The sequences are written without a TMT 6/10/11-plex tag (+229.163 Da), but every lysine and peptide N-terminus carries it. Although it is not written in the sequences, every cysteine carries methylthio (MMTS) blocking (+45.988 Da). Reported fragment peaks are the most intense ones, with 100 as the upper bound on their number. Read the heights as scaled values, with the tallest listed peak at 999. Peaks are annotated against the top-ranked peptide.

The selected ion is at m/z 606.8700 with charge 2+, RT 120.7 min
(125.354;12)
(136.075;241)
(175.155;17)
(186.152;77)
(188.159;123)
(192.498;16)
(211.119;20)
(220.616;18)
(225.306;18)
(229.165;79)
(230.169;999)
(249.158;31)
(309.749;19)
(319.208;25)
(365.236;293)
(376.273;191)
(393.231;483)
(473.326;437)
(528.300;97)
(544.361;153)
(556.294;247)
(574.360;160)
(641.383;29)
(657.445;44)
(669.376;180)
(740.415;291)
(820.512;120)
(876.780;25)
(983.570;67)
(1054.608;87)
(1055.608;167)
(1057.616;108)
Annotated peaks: 230.169 = whole tag, 473.326 = y2, 740.415 = b6, 376.273 = y1, 669.376 = b5, 544.361 = y3, 641.383 = a5
Best hit: SPASPAPK - 90%
PTMs: only the fixed ones | Formula: C49[13C]8H95N11[15N]2O15 | Precursor error: -2.1 ppm | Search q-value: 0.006 | Neutral mass: 1211.725 Da

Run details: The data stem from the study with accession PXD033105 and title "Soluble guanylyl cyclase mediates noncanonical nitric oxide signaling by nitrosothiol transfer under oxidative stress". The study covers Mus musculus and Rattus norvegicus. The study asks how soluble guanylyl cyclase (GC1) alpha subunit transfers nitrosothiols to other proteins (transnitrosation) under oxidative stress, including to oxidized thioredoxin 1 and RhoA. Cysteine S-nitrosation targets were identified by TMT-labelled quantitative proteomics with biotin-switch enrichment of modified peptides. Proteins were digested with trypsin. Acquisition instrument: Q Exactive HF.